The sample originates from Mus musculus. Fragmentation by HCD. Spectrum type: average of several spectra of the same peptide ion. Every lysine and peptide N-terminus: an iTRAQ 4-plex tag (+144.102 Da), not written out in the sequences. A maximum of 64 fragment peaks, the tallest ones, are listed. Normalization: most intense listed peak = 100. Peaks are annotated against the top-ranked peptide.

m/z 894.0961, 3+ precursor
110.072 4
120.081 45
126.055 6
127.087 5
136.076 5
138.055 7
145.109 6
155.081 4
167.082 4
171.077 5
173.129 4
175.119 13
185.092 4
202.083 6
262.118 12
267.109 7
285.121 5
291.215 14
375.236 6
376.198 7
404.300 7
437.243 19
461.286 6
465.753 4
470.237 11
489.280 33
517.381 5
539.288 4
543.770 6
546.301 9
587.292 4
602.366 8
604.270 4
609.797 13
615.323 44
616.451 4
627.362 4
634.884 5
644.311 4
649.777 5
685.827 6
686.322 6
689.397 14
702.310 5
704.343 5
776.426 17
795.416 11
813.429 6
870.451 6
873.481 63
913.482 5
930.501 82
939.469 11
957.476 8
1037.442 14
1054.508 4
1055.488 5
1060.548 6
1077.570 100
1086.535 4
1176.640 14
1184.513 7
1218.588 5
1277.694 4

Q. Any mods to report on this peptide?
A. Yes. What should be reported: phosphorylation on S6.

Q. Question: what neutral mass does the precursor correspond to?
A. Using (m/z − 1.00728) × 3, the mass is 2679.266 Da.

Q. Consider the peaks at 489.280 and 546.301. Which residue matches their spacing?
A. Gap: 57.021 | Match: glycine (G) | Residue mass: 57.021

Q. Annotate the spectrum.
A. 1077.57 y10+, 930.50 y9+, 873.48 y8+, 120.08 F immonium, 615.32 b6-H3PO4+, 489.28 b4+, 437.24 y8++, 776.43 y7+, 1176.64 y11+, 1037.44 b10-H2O+, 689.40 y6+, 175.12 y1+, 262.12 FN internal, 546.30 b5+, 602.37 y5+, 957.48 b10-H3PO4+, 376.20 b3+, 1184.51 b11-H2O+, 1060.55 y10-NH3+, 202.08 NS internal, 461.29 a4+, 375.24 y3+, 870.45 b9-H3PO4+, 145.11 cleaved tag, 913.48 y9-NH3+, 1218.59 b12-H3PO4+, 127.09 GP-CO internal, 539.29 y10++, 185.09 PS internal, 167.08 PS-H2O internal, 604.27 PTGSFN internal, 465.75 y9++, 1277.69 y12+, 155.08 GP internal

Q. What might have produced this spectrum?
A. SSGLGS(ph)PTGSFNSTVFGPSSLNSLR
Confidence: confident
Not ruled out: none in contention

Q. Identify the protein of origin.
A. Forkhead box protein O3 (Foxo3, Q9WVH4), residues 419 to 443.

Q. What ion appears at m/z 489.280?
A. Ion: b4+. m/z: 489.280. Corresponds to the first 4 residues (SSGL), charge 1+.

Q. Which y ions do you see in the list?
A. y1, y3, y5, y6, y7, y8, y9, y10, y11 and y12.